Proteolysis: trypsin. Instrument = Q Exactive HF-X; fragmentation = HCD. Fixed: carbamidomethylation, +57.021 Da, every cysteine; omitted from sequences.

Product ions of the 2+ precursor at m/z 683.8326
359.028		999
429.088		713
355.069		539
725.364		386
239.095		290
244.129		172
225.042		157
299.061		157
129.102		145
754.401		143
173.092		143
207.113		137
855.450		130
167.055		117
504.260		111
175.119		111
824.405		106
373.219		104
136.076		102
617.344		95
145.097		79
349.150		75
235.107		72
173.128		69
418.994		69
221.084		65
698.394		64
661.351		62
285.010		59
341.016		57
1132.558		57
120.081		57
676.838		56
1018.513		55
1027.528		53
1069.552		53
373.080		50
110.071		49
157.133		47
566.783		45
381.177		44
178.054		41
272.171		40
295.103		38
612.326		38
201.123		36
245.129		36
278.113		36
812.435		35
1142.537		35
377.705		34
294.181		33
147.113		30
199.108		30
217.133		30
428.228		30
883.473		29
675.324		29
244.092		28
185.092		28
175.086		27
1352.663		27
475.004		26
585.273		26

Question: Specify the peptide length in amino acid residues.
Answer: It has 11 residues.

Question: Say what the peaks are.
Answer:
175.12,y1+ +R
373.22,y3+ +PT
504.26,y4+ +M
617.34,y5+ +L
754.40,y6+ +H
377.71,y6++
855.45,y7+ +T
428.23,y7++
1018.51,y8+ +Y
1132.56,y9+ +N
566.78,y9++
235.11,b2+ +AY
349.15,b3+ +N
207.11,a2+
675.32,parent-NH3++
110.07,immonium H
136.08,immonium Y

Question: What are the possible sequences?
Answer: AYNYTHLMPTR
Conf.: 99%
Also possible: nothing close